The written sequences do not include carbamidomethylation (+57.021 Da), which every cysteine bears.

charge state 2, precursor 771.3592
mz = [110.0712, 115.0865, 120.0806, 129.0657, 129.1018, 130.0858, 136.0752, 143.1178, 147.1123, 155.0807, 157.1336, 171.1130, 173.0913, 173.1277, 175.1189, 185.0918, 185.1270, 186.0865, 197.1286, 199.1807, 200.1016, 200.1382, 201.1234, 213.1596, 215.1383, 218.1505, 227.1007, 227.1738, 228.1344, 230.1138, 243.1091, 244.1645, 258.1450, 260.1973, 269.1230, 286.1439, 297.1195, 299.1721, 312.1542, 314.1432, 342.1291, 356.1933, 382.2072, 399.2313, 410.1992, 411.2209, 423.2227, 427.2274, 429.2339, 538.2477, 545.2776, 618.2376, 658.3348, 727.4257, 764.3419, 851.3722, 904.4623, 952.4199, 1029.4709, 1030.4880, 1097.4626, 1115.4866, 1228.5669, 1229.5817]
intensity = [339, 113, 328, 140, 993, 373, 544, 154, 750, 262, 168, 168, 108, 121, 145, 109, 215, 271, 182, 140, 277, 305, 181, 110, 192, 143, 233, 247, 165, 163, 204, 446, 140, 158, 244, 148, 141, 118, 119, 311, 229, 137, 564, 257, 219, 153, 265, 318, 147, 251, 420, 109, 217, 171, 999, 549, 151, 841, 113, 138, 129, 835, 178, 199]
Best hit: AGANLYTSPEDFEK (99%)
Molecular formula: C68H100N16O25 | Backbone bonds with an ion: 10 of 13 | Observed mass: 1540.704 Da | Residues whose order the peaks leave open: A1-G2, P9-E10, F12-E13
Ions assigned:
  764.3419 y_6
  129.1018 y_1-H2O
  952.4199 y_8
  1115.4866 y_9
  147.1123 y_1
  851.3722 y_7
  136.0752 imm(Y)
  130.0858 y_1-NH3
  120.0806 imm(F)
  427.2274 b_5
  314.1432 b_4
  200.1382 internal NL-CO
  200.1016 b_3
  186.0865 internal AN
  423.2227 y_3
  399.2313 a_5
  538.2477 y_4
  227.1007 internal PE
  342.1291 internal PED
  410.1992 b_5-NH3
  243.1091 internal GAN
  1228.5669 y_10
  228.1344 internal NL
  297.1195 b_4-NH3
  129.0657 b_2
  258.1450 y_2-H2O
  356.1933 internal GANL
  1097.4626 y_9-H2O
  299.1721 internal ANL
  185.0918 internal SP
  618.2376 internal PEDFE

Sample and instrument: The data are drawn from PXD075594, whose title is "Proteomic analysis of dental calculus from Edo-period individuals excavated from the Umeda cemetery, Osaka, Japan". The sample: organism: Homo sapiens; material: dental calculus (archaeological). Cleaved with trypsin. The measurements used Q Exactive Plus as the mass spectrometer and HCD for fragmentation.